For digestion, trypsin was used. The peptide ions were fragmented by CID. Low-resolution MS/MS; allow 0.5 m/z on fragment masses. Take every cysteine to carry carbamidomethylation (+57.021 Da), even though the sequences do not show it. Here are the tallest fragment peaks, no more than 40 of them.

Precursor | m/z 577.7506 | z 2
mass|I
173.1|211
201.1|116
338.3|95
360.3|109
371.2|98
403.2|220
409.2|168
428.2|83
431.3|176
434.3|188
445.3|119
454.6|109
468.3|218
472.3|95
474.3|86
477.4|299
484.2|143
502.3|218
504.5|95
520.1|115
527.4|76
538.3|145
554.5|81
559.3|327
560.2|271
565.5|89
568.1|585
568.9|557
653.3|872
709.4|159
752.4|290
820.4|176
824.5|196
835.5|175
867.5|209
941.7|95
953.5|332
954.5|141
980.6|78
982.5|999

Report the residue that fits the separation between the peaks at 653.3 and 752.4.
Spacing 99.1 -> valine (V), residue mass 99.1.

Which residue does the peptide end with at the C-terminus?
Arginine, i.e. R.

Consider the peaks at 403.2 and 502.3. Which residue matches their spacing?
The gap amounts to 99.1; the matching residue is valine (V) at residue mass 99.1.

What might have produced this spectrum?
TADDVDEAYR
Certainty: confident, 99%

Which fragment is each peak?
y2+ = 338.3 | y3+ = 409.2 | y4+ = 538.3 | y5+ = 653.3 | y6+ = 752.4 | y7+ = 867.5 | y7++ = 434.3 | y8+ = 982.5 | y9++ = 527.4 | b2+ = 173.1 | b4+ = 403.2 | b5+ = 502.3 | b9+ = 980.6 | b5-H2O+ = 484.2

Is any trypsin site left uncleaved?
Zero.

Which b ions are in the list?
b2, b4, b5 and b9.

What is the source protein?
Benzaldehyde dehydrogenase YfmT (yfmT, O06478), residues 43 to 52.

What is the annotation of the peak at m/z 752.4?
mz=752.4; ion=y6+; description=the last 6 residues (VDEAYR), charge 1+